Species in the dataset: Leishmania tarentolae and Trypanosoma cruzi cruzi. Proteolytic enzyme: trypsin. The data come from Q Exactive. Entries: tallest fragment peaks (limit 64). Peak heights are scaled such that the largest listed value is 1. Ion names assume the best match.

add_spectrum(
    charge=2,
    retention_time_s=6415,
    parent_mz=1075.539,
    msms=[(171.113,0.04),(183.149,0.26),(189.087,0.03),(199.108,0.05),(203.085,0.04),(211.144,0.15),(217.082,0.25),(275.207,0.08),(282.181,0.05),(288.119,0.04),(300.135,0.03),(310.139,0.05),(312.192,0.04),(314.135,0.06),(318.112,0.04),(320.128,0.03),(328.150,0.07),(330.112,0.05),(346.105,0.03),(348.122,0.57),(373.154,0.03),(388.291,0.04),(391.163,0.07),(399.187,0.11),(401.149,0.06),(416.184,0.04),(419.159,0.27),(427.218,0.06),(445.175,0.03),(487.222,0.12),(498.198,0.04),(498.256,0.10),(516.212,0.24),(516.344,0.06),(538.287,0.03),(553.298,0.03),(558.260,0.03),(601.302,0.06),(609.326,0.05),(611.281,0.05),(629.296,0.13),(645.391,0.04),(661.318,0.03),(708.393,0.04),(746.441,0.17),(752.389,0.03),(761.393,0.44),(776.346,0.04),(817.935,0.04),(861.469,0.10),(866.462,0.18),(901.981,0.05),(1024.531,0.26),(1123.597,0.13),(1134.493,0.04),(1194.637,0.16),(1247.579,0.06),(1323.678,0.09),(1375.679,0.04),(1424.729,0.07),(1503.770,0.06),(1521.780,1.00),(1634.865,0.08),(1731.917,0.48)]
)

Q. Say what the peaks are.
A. y2 (275.21) | y3 (388.29) | y5 (645.39) | y6 (746.44) | y7 (861.47) | y8 (1024.53) | y9 (1123.60) | y10 (1194.64) | y11 (1323.68) | y12 (1424.73) | y13 (1521.78) | y13 2+ (761.39) | y14 (1634.87) | y14 2+ (817.94) | y15 (1731.92) | y15 2+ (866.46) | y16 2+ (901.98) | b2 (217.08) | b3 (348.12) | b4 (419.16) | b5 (516.21) | b6 (629.30) | y9-H2O 2+ (553.30) | y13-H2O (1503.77) | y13-H2O 2+ (752.39) | b3-H2O (330.11) | b4-H2O (401.15) | b5-H2O (498.20) | b6-H2O (611.28) | a2 (189.09) | a3 (320.13) | a4 (391.16) | a6 (601.30) | internal-AV (171.11) | internal-PL-CO (183.15) | internal-PT (199.11) | internal-MA (203.09) | internal-PL (211.14) | internal-APL (282.18) | internal-PTE-H2O (310.14) | internal-LPT (312.19) | internal-DMA (318.11) | internal-PTE (328.15) | internal-PTEA (399.19) | internal-PTEAV (498.26) | internal-PLPTE (538.29) | internal-PLPTEA (609.33) | internal-PTEAVY (661.32)

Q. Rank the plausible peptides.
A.
* TDMAPLPTEAVYDTEQLKK	secure, 99%

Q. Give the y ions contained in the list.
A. y2, y3, y5, y6, y7, y8, y9, y10, y11, y12, y13, y14, y15 and y16.

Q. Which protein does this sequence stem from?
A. pyruvate dehydrogenase (acetyl-transferring) (LtaPh_1813400, A0A640KF87, Leishmania tarentolae), residues 31 to 49.

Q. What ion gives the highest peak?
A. m/z 1521.780 is y13: the last 13 residues (PTEAVYDTEQLKK), charge 1+.

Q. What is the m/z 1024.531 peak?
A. The annotation at m/z 1024.531 is y8, which stands for the last 8 residues (YDTEQLKK), charge 1+.